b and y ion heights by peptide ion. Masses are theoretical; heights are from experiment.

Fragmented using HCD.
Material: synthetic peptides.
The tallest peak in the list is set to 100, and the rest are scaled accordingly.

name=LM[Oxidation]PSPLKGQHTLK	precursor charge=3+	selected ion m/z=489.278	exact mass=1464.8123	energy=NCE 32
ProductMz I(rel) annotation
147.1128 10 y1
260.1969 7 y2
261.1267 27 b2
361.2445 7 y3
406.2429 7 y7^2
462.7849 3 y8^2
498.3035 5 y4
511.3113 100 y9^2
554.8273 31 y10^2
603.3537 83 y11^2
626.3621 2 y5
676.8714 7 y12^2
683.3835 31 y6
811.4785 20 y7
924.5625 5 y8
1021.6153 17 y9
1108.6473 3 y10
$$$$

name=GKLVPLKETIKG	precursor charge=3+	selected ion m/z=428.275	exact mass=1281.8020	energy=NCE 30
ProductMz I(rel) annotation
186.1237 34 b2
204.1343 26 y2
248.1681 4 b5^2
299.2078 13 b3
317.2183 4 y3
338.2054 7 y6^2
394.7475 2 y7^2
398.2762 29 b4
418.2660 8 y4
433.2789 1 b8^2
443.2738 100 y8^2
483.8028 4 b9^2
492.8080 12 y9^2
495.3289 8 b5
540.3448 2 b10^2
547.3086 19 y5
549.3501 7 y10^2
608.4130 6 b6
675.4036 17 y6
788.4876 6 y7
885.5404 24 y8
966.5983 3 b9
$$$$

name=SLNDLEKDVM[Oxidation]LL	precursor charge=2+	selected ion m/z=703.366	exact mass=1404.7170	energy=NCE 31
ProductMz I(rel) annotation
132.1019 16 y1
201.1234 67 b2
245.1860 100 y2
315.1663 15 b3
392.2214 15 y3
430.1932 50 b4
458.2245 14 b8^2
543.2773 10 b5
581.2764 18 b10^2
603.3077 15 y10^2
672.3199 14 b6
734.4117 23 y6
800.4149 6 b7
863.4543 42 y7
915.4418 58 b8
976.5383 22 y8
1014.5102 72 b9
1091.5653 21 y9
1161.5457 75 b10
1205.6083 27 y10
$$$$

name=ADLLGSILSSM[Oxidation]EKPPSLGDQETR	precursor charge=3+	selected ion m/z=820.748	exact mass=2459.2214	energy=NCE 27
ProductMz I(rel) annotation
175.1190 1 y1
187.0713 3 b2
276.1666 3 y2
300.1554 45 b3
413.2395 9 b4
470.2609 4 b5
533.2678 6 y4
550.2725 21 y10^2
557.2930 5 b6
614.3200 3 y11^2
648.2947 1 y5
670.3770 5 b7
678.8413 2 y12^2
705.3162 5 y6
752.3590 3 y13^2
783.4611 2 b8
795.8751 13 y14^2
818.4003 2 y7
821.9214 1 b16^2
839.3911 37 y15^2
895.9331 46 y16^2
905.4323 2 y8
952.4751 19 y17^2
964.4877 3 b19^2
995.9911 23 y18^2
1002.4850 6 y9
1024.5018 100 y19^2
1081.0439 23 y20^2
1099.5378 27 y10
1137.5859 2 y21^2
1227.6328 2 y11
1361.6981 1 b13
$$$$

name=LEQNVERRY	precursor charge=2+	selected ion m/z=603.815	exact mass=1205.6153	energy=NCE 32
ProductMz I(rel) annotation
182.0812 4 y1
243.1339 21 b2
338.1823 8 y2
371.1925 11 b3
418.7223 5 y6^2
482.7516 100 y7^2
485.2354 10 b4
494.2834 51 y3
513.2780 29 b8^2
547.2729 12 y8^2
584.3038 9 b5
713.3464 10 b6
722.3944 3 y5
836.4373 3 y6
869.4476 6 b7
964.4959 3 y7
$$$$

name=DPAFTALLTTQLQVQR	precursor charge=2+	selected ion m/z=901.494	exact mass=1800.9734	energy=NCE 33
ProductMz I(rel) annotation
175.1190 14 y1
213.0870 28 b2
284.1241 89 b3
303.1775 18 y2
402.2459 18 y3
431.1925 28 b4
530.3045 20 y4
532.2402 22 b5
603.2773 40 b6
643.3886 20 y5
716.3614 40 b7
771.4471 19 y6
829.4454 16 b8
872.4948 39 y7
930.4931 4 b9
973.5425 100 y8
1086.6266 87 y9
1199.7107 56 y10
1270.7478 44 y11
1371.7954 58 y12
1518.8639 13 y13
1589.9010 4 y14
$$$$

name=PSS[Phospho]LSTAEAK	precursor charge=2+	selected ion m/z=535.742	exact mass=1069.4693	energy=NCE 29
ProductMz I(rel) annotation
147.1128 48 y1
185.0921 56 b2
218.1499 95 y2
347.1925 15 y3
352.0904 35 b3
418.2296 18 y4
519.2773 29 y5
552.2065 5 b5
606.3093 100 y6
719.3934 48 y7
853.3339 11 b8
886.3918 67 y8
924.3710 4 b9
973.4238 45 y9
$$$$

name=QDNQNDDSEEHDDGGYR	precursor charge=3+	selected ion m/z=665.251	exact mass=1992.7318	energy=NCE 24
ProductMz I(rel) annotation
244.0928 17 b2
358.1357 17 b3
410.1726 8 y7^2
474.6939 8 y8^2
539.2152 8 y9^2
582.7313 33 y10^2
640.2447 42 y11^2
682.2791 8 y6
697.7582 67 y12^2
754.7797 100 y13^2
818.8090 17 y14^2
875.8304 42 y15^2
933.3439 17 y16^2
$$$$